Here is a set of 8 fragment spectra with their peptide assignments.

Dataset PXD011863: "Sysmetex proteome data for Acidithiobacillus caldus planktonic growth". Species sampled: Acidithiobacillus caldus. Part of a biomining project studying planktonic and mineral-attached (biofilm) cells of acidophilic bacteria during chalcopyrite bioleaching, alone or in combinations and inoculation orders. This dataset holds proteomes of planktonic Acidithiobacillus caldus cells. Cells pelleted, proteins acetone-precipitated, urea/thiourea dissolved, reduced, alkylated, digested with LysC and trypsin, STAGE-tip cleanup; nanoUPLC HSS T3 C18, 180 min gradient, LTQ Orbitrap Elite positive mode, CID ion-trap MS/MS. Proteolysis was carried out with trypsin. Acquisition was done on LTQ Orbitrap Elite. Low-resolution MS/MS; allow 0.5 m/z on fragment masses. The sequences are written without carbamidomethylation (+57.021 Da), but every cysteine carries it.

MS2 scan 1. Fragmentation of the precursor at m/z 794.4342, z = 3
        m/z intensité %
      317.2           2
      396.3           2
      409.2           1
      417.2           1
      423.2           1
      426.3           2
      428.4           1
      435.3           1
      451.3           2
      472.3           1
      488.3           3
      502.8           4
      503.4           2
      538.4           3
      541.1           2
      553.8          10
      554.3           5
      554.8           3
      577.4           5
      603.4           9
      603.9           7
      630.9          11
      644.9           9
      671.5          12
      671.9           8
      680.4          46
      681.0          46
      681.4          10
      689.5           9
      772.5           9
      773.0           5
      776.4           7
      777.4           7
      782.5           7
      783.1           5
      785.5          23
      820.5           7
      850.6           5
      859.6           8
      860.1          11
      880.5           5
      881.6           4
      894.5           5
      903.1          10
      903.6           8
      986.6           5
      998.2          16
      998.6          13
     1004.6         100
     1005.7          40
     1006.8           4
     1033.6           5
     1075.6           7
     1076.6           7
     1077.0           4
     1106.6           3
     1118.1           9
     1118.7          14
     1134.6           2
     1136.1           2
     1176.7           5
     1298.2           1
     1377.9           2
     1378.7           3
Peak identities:
1004.6	y10
680.4	b13-H2O^2+
1005.7	y10 13C
903.1	b18^2+
553.8	b10^2+
644.9	b12-H2O^2+
689.5	b13^2+
1118.1	b22^2+
772.5	b15-H2O^2+
603.4	b11^2+ or b5-H2O
859.6	b17^2+
820.5	y8
1075.6	y11
880.5	b8
1176.7	y12
577.4	y5
986.6	y10-H2O
850.6	b17-H2O^2+
502.8	y10^2+
881.6	b8 13C
1106.6	b10
538.4	y11^2+
1377.9	b13
Call: HWPSLTASLLVTAPSGVSPYGIK
Assignment confidence: probable, 90%
Mods: none
Share of listed intensity explained: 54%

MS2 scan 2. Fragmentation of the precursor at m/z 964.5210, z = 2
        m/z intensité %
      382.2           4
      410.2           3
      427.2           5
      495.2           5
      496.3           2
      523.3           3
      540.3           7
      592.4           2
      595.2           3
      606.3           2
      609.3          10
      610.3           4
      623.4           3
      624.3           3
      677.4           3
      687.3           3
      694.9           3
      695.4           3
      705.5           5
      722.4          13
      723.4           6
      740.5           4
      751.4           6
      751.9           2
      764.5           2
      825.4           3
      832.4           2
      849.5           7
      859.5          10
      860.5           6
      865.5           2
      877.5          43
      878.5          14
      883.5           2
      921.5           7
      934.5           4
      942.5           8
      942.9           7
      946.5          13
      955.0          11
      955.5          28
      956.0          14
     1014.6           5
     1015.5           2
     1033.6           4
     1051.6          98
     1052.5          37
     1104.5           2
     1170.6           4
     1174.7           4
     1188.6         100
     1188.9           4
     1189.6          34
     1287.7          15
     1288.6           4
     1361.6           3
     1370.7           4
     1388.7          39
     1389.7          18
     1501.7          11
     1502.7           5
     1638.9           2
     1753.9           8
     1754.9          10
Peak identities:
1188.6	y10
1051.6	y9
877.5	b9
1388.7	y12
1052.5	y9 13C
955.5	precursor-H2O^2+
1389.7	y12 13C
1287.7	y11
878.5	b9 13C
946.5	a10
722.4	b8-H2O
1501.7	y13
859.5	b9-H2O
1754.9	b17 13C
1753.9	b17
849.5	a9
751.4	y13^2+
427.2	b5
1502.7	y13 13C
740.5	b8
1170.6	y10-H2O
1174.7	b12
1033.6	y9-H2O
1288.6	y11 13C
825.4	y7
624.3	b7-NH3
623.4	b7-H2O
410.2	b5-NH3
1638.9	b16
Call: AGANIITVHPEATIHLDR
Assignment confidence: secure, 99%
Mods: none
Share of listed intensity explained: 73%

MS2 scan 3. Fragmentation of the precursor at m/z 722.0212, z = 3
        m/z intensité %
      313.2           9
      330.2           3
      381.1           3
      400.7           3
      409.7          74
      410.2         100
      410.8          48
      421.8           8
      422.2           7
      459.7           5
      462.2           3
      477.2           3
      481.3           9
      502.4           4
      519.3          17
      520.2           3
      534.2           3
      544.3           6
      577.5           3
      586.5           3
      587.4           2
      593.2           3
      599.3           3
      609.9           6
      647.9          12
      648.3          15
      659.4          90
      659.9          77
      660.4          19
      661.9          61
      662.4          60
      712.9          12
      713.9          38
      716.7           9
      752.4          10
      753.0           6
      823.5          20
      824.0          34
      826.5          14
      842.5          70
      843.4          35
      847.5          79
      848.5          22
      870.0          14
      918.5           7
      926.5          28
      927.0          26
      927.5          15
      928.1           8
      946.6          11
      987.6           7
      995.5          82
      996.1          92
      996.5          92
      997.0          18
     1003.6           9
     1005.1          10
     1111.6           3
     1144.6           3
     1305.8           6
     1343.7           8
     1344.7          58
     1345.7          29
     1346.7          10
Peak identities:
410.2	b4-NH3
659.4	y12^2+
995.5	b19^2+
847.5	b8
842.5	y8
661.9	b12^2+
843.4	y8 13C
926.5	y17^2+
848.5	b8 13C
823.5	b15^2+
519.3	y5
648.3	y6
946.6	b9
752.4	y14^2+
313.2	b3
1003.6	b10
421.8	y8^2+
609.9	y11^2+
520.2	y5 13C
1144.6	y10-NH3
Call: VGRNSFGEVGYRPPEASADR
Assignment confidence: probable, 90%
Mods: none
Share of listed intensity explained: 44%

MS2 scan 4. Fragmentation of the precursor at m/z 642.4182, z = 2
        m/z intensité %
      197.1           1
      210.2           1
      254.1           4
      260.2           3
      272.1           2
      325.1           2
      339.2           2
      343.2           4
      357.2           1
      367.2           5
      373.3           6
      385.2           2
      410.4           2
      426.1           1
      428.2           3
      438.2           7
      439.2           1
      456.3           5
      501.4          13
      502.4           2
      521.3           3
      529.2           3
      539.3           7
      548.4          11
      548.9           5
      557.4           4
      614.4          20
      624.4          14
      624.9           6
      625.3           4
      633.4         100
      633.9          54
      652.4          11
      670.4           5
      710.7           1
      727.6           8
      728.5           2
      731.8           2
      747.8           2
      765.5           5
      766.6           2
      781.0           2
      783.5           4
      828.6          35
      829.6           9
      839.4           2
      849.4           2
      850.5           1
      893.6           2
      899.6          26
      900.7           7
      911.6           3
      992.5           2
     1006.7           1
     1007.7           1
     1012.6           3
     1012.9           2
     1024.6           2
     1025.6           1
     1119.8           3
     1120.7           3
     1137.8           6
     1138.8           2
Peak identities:
633.4	precursor-H2O^2+
828.6	y7
899.6	y8
614.4	y5
501.4	y4
548.4	y10-H2O^2+
652.4	b7-H2O
829.6	y7 13C
727.6	y6
438.2	b5-H2O
900.7	y8 13C
539.3	b6-H2O
1137.8	b11
373.3	y3
670.4	b7
456.3	b5
765.5	b8-H2O
367.2	b4-H2O
254.1	b3-H2O
783.5	b8
1119.8	b11-H2O
428.2	a5
911.6	b9
1012.6	y9
260.2	y2
502.4	y4 13C
766.6	b8-H2O 13C
272.1	b3
1138.8	b11 13C
728.5	y6 13C
893.6	b9-H2O
1024.6	b10
439.2	b5-H2O 13C
1025.6	b10 13C
Call: IGTLATILQLLK
Assignment confidence: secure, 99%
Mods: none
Share of listed intensity explained: 71%

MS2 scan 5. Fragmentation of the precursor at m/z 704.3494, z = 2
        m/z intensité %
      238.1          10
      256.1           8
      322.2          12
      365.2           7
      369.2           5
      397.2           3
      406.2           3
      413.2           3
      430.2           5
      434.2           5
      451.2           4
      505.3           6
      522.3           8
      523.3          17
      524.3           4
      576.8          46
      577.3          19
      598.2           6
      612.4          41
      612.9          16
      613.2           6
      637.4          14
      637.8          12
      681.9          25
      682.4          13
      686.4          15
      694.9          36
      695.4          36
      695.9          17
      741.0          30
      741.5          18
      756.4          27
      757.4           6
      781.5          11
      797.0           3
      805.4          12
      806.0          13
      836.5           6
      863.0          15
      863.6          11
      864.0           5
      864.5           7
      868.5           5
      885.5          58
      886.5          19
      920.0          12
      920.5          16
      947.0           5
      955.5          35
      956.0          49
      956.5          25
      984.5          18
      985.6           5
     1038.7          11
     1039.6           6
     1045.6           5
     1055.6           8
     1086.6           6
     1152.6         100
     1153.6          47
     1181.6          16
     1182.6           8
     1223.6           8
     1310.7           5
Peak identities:
1152.6	y10
885.5	y7
1153.6	y10 13C
576.8	y10^2+
612.4	y11^2+
694.9	precursor-H2O^2+
756.4	y6
886.5	b9
984.5	y8
523.3	b6
322.2	y2
238.1	b3-H2O
256.1	b3
522.3	y4
1055.6	y9
1223.6	y11
1086.6	b11
757.4	y6 13C
1310.7	y12
985.6	y8 13C
451.2	y3
524.3	b6 13C
406.2	b5-H2O
Call: PSAPAVESFAEFR
Assignment confidence: secure, 99%
Mods: none
Share of listed intensity explained: 48%

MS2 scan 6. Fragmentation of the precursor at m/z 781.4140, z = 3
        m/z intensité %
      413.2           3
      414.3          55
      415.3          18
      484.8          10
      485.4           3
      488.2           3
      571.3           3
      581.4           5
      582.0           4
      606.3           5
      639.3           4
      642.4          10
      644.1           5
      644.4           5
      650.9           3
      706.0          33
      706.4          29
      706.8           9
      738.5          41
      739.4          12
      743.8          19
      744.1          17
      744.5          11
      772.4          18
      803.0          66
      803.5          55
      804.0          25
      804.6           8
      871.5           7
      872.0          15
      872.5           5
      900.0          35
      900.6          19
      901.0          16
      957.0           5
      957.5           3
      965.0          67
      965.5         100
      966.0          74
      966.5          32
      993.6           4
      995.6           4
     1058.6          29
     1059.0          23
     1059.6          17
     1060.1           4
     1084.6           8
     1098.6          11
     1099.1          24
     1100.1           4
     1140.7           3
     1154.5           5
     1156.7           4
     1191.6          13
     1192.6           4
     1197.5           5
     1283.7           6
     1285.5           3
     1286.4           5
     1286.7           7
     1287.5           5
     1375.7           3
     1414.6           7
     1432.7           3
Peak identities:
965.0	b18^2+
803.0	y15^2+
414.3	y4
738.5	b7
900.0	y17^2+
706.0	y20^3+
1058.6	y20^2+
743.8	y21^3+
415.3	y4 13C
739.4	b7 13C
1098.6	b21^2+
484.8	y9^2+
871.5	y16^2+
413.2	b4
Call: LLGEMGHPVSHSEVRLADGPIK
Assignment confidence: probable, 90%
Mods: none
Share of listed intensity explained: 39%

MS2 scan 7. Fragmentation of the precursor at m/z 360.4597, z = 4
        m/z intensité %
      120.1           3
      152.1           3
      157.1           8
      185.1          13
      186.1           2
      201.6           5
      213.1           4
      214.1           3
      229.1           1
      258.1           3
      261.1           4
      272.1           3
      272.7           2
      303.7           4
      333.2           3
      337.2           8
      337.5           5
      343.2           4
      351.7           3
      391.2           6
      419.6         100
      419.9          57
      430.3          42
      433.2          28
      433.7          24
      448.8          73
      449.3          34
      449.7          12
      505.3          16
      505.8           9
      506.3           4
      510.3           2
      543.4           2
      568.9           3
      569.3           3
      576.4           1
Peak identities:
448.8	y7^2+
430.3	b4
505.3	y8^2+
337.2	y8^3+
391.2	y6^2+
568.9	b10^2+
120.1	imm(F)
152.1	y2^2+
272.1	b5^2+
543.4	b5
Call: KGPFIDLHLDRK
Assignment confidence: probable, 90%
Mods: none
Share of listed intensity explained: 32%

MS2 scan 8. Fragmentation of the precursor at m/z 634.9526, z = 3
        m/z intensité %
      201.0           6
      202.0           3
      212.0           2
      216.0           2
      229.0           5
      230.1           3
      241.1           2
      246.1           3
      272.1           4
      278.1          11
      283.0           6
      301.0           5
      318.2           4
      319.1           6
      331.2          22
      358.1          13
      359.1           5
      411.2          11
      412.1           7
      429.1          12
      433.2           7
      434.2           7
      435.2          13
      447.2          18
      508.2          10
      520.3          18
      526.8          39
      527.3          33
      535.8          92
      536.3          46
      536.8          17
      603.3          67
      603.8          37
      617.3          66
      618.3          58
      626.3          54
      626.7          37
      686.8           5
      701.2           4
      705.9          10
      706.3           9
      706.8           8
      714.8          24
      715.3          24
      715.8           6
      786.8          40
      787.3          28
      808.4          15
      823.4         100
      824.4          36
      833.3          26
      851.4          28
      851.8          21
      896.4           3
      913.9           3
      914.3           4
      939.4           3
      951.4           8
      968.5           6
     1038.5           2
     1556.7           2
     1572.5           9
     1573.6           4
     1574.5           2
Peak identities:
535.8	y8^2+
786.8	b15^2+
526.8	y8-H2O^2+
851.4	y15^2+
833.3	b9
714.8	y12^2+
331.2	y2
447.2	a5
520.3	y13^3+
808.4	y14^2+
429.1	y3-NH3
705.9	y12-H2O^2+
1572.5	b15
686.8	y11^2+
701.2	b8-NH3
318.2	a4
1573.6	b15 13C
272.1	b3-NH3
Call: SNSGEGGEDPARYHDRR
Assignment confidence: probable, 90%
Mods: none
Share of listed intensity explained: 32%